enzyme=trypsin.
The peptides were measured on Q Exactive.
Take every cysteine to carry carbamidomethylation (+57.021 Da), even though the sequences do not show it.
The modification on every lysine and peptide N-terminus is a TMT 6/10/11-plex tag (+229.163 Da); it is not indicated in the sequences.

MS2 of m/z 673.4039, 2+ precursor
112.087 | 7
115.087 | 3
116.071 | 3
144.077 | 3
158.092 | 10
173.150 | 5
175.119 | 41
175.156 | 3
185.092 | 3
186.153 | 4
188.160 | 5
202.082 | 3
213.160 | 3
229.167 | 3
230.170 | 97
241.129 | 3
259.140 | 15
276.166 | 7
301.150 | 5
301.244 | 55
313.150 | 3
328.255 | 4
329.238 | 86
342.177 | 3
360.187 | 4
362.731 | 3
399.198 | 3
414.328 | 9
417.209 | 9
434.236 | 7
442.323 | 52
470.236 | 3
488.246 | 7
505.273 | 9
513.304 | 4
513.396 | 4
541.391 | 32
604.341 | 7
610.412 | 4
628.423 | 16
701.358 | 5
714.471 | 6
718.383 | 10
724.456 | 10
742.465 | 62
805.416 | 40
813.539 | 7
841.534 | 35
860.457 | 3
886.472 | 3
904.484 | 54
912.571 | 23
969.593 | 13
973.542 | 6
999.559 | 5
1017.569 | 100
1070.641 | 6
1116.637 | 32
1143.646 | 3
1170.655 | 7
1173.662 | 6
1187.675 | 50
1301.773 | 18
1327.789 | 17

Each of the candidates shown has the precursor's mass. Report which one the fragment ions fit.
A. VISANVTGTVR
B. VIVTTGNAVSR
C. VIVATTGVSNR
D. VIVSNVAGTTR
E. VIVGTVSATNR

The peptide is VIVSNVAGTTR (D). Compare the matched b and y ions: 5 for A, 7 for B, 7 for C, 18 for D and 7 for E.

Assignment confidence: 0.99
Fragment assignments: {"immonium R-NH3": 112.087, "y1-NH3": 158.092, "y1": 175.119, "SN internal": 202.082, "IV internal": 213.160, "whole tag": 230.170, "y2-NH3": 259.140, "y2": 276.166, "VSN internal": 301.150, "a1": 301.244, "b1": 329.238, "NVAG internal": 342.177, "y3-NH3": 360.187, "a2": 414.328, "y4-NH3": 417.209, "y4": 434.236, "b2": 442.323, "y5-NH3": 488.246, "y5": 505.273, "a3": 513.396, "b3": 541.391, "y6": 604.341, "b4-H2O": 610.412, "b4": 628.423, "y7-NH3": 701.358, "a5": 714.471, "y7": 718.383, "b5-H2O": 724.456, "b5": 742.465, "y8": 805.416, "a6": 813.539, "b6": 841.534, "y9-H2O": 886.472, "y9": 904.484, "b7": 912.571, "b8": 969.593, "y10-H2O": 999.559, "y10": 1017.569, "b9": 1070.641}